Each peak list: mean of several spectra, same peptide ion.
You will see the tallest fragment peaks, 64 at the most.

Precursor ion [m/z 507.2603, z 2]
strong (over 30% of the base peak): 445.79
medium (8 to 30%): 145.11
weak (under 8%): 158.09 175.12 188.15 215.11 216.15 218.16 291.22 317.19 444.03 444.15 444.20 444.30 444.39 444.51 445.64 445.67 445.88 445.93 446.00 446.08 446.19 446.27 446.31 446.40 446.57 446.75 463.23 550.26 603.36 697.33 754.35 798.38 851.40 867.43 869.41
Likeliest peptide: [iTRAQ4plex]-ATFSSGSGR (strong)
Modifications: an iTRAQ 4-plex tag on the N-terminus
Explained intensity: 17%
Cleavages seen: 5 of 8
Protein match: Translation initiation factor IF-2, chloroplastic (At1g17220, Q9SHI1)
Protein positions: 924-932
Protein's organism: Arabidopsis thaliana
Order not shown by the fragments: S5-G8
Labelled peaks:
m/z 175.12: y1
m/z 463.23: y5
m/z 550.26: y6
m/z 697.33: y7
m/z 798.38: y8
m/z 216.15: b1
m/z 317.19: b2
m/z 158.09: y1-NH3
m/z 215.11: y2-NH3
m/z 188.15: a1
m/z 145.11: tag ion

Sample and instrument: The sample was taken from Arabidopsis thaliana. Fragmentation mode: HCD.